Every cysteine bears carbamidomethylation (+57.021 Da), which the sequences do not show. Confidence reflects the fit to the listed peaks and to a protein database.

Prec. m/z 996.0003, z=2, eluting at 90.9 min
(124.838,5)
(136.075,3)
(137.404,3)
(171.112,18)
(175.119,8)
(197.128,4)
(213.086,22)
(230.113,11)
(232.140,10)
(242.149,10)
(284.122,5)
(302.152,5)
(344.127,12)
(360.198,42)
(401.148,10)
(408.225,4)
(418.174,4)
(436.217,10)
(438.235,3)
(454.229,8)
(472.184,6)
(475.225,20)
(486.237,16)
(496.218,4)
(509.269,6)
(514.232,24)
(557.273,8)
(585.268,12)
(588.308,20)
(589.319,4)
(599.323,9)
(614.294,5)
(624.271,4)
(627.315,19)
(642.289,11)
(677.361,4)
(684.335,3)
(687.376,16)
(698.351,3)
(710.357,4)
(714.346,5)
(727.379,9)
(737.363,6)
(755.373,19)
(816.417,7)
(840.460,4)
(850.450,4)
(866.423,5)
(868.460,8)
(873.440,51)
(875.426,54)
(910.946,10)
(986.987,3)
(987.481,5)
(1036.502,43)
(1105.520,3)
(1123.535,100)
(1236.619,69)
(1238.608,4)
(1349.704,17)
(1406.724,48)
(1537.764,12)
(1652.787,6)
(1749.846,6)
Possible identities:
#1 LGAPDMGLLSYGEVLDQGR (99%)
Monoisotopic mass: 1989.9830 Da
Precursor mass error: +1.5 ppm
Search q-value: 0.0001
Neutral mass: 1989.986 Da
Assignments:
- 136.075: imm Y
- 171.112: b2
- 175.119: y1
- 213.086: int PD
- 232.140: y2
- 242.149: b3
- 284.122: int APD
- 302.152: int MGL
- 344.127: int PDM
- 360.198: y3
- 401.148: int PDMG
- 436.217: b5-H2O
- 454.229: b5
- 475.225: y4
- 514.232: int PDMGL
- 557.273: a6
- 585.268: b6
- 588.308: y5
- 614.294: a7
- 627.315: int PDMGLL
- 642.289: b7
- 687.376: y6
- 727.379: a8
- 737.363: b8-H2O
- 755.373: b8
- 816.417: y7
- 840.460: a9
- 850.450: b9-H2O
- 866.423: y16-H2O²⁺
- 868.460: b9
- 873.440: y8
- 875.426: y16²⁺
- 910.946: y17²⁺
- 986.987: precursor-H2O²⁺
- 987.481: precursor-NH3²⁺
- 1036.502: y9
- 1105.520: y10-H2O
- 1123.535: y10
- 1236.619: y11
- 1349.704: y12
- 1406.724: y13
- 1537.764: y14
- 1652.787: y15
- 1749.846: y16

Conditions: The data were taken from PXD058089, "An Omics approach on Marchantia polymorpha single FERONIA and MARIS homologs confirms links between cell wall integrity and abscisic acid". Sampled organism(s): Marchantia polymorpha. Sample conditions: run type: fraction series; material: thallus with rhizoids; pooled conditions: Tak-1, Tak-2, Mpfer-1, Mpmri-1; extract: strong cation exchange fractionation; fraction: SCX fraction 7. The proteins were cleaved with trypsin. Run on Q Exactive Plus, fragmented with HCD.